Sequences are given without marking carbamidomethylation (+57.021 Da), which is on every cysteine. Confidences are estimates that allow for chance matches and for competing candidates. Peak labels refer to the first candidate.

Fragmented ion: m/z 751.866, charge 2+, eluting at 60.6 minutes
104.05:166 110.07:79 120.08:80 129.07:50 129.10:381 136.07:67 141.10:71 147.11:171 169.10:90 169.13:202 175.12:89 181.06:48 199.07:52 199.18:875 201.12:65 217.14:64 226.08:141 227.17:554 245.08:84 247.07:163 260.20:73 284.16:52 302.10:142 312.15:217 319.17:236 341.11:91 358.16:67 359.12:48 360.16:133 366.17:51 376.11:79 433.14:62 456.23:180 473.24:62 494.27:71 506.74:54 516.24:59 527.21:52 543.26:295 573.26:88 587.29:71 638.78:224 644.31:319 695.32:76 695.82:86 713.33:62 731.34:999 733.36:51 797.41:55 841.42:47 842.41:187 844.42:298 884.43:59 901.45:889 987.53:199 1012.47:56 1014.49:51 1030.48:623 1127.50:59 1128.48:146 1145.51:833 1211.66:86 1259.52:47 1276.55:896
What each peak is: 104.05: Imm-M, 110.07: Imm-H, 175.12: y(1)+, 199.18: a(2)+, 201.12: internal LS, 227.17: b(2)+, 245.08: internal DE, 247.07: internal MD, 302.10: internal DEG, 319.17: y(3)+, 360.16: internal LMD, 366.17: y(7)++, 376.11: internal MDE, 433.14: internal MDEG, 456.23: y(4)+, 473.24: b(4)+, 506.74: y(10)-H2O++, 543.26: y(5)+, 573.26: y(11)++, 638.78: y(12)++, 644.31: y(6)+, 695.32: y(13)++, 695.82: y(13)++ isotope, 713.33: y(7)-H2O+, 731.34: y(7)+, 841.42: b(8)-H2O+, 844.42: y(8)+, 884.43: y(9)-NH3+, 901.45: y(9)+, 1012.47: y(10)-H2O+, 1030.48: y(10)+, 1127.50: y(11)-H2O+, 1128.48: y(11)-NH3+, 1145.51: y(11)+, 1259.52: y(12)-NH3+, 1276.55: y(12)+
Rank 1: LLMDEGLSTSHGSR - high, 99%
Theoretical neutral mass: 1501.7195 Da; Organism: Mytilus edulis; Order taken from the database: G12-S13

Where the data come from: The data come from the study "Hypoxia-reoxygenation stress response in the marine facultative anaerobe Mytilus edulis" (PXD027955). This one is from Mytilus edulis. Experimental condition: material: digestive gland mitochondria; extract: phosphoprotein enrichment; treatment: normoxic control. Enzymatic digestion was performed using trypsin. For these measurements the instrument was Q Exactive.